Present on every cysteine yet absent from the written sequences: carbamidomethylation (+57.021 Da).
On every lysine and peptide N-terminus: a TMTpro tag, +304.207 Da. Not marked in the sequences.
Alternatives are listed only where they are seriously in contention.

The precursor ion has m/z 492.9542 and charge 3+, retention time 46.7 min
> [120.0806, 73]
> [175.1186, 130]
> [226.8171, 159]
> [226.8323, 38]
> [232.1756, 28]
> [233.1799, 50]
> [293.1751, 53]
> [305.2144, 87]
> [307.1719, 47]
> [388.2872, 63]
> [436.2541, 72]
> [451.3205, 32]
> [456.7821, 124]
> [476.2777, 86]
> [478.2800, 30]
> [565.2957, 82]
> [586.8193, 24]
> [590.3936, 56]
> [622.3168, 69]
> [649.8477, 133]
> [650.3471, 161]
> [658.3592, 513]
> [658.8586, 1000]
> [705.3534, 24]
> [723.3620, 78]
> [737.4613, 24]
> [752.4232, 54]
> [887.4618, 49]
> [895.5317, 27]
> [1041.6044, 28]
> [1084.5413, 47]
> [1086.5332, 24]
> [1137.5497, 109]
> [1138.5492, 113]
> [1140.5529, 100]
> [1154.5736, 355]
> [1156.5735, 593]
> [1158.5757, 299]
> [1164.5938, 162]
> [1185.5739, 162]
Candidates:
  MEGTFKR (90%)
PTMs: only the fixed ones; Matched intensity: 16%; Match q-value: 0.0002; Residues the ladder does not order: F5-K6
Fragment ions:
ion	m/z
y1	175.1186
y5++	456.7821
cleaved tag	305.2144
b2	565.2957
b4	723.3620
F immonium	120.0806
b1	436.2541
b3	622.3168
y2-NH3	590.3936
y6	1041.6044
y5-NH3	895.5317
y3-NH3	737.4613
b4-H2O	705.3534

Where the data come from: The proteins underwent trypsin digestion. Tandem mass spectra were obtained on Orbitrap Fusion Lumos.